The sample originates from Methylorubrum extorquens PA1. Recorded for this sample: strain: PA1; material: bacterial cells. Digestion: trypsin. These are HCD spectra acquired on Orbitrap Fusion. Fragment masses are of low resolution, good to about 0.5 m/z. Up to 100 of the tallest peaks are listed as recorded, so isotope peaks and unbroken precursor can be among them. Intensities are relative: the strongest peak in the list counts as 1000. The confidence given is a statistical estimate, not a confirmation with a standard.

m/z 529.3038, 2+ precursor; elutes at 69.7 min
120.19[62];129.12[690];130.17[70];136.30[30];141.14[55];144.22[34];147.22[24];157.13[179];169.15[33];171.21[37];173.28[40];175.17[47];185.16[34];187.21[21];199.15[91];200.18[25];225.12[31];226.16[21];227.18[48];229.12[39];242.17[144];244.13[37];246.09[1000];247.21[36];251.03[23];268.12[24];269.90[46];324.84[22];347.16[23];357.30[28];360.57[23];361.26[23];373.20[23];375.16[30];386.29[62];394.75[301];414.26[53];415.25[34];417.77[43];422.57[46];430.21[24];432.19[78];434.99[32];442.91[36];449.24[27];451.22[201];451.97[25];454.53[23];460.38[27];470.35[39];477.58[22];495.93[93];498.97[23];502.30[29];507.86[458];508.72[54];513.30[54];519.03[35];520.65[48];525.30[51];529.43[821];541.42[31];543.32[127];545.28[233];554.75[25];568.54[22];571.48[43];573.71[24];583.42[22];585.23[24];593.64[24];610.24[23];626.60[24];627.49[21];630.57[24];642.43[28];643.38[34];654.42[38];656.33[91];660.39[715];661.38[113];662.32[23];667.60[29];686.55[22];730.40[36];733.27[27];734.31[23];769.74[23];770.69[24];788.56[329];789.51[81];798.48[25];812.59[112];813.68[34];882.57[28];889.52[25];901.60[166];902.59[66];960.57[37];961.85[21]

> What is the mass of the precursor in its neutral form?
Using (m/z − 1.00728) × 2, the mass is 1056.593 Da.

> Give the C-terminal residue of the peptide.
Arginine (R)

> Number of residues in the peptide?
Residues: 9.

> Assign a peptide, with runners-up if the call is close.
{"(+43.01)-ILKDLADAR": "fairly high, 90%"}

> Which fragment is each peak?
129.12 a1 | 157.13 b1 | 175.17 y1 | 242.17 a2 | 246.09 y2 | 361.26 y3 | 394.75 y7^2 | 414.26 y4-H2O | 432.19 y4 | 451.22 y8^2 | 513.30 b4 | 545.28 y5 | 660.39 y6 | 661.38 y6 isotope | 788.56 y7 | 789.51 y7 isotope | 812.59 b7 | 813.68 b7 isotope | 901.60 y8 | 902.59 y8 isotope

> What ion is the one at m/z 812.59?
It is b7 at m/z 812.59: the first 7 residues (ILKDLAD), charge 1+.

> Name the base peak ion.
m/z 246.09 is due to y2, that is, the last 2 residues (AR), charge 1+.